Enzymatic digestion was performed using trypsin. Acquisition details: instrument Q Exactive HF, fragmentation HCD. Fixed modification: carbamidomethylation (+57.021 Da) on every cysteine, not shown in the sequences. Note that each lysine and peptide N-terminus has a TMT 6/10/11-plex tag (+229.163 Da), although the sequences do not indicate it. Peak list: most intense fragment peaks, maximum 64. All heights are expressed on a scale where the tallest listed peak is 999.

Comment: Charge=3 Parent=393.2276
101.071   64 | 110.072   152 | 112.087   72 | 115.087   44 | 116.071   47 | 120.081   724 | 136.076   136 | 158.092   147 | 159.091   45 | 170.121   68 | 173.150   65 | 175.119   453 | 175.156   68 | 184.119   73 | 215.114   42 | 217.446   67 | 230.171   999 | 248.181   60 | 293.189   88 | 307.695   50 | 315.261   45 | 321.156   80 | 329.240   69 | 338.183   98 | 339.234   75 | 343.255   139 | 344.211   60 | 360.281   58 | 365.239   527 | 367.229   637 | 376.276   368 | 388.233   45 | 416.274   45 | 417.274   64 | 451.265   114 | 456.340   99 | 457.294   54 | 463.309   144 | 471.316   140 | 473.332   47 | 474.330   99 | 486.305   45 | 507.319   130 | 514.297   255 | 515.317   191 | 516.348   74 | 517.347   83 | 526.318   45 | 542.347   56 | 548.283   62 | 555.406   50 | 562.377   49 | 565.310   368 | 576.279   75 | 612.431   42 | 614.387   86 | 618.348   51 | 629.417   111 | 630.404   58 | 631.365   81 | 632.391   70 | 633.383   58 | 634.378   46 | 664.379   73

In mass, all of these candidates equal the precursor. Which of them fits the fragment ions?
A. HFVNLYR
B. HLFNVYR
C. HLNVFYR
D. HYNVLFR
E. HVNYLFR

Best fit: A
How many b and y ions match? 8 for A, 4 for B, 4 for C, 3 for D and 3 for E.

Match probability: 0.99
Peak labels:
110.072  H immonium
112.087  R-NH3 immonium
120.081  F immonium
136.076  Y immonium
158.092  y1-NH3
175.119  y1
184.119  b1 2+
230.171  tag ion
321.156  y2-NH3
338.183  y2
339.234  a1
367.229  b1
451.265  y3
486.305  a2
514.297  b2
548.283  y4-NH3
565.310  y4
664.379  y5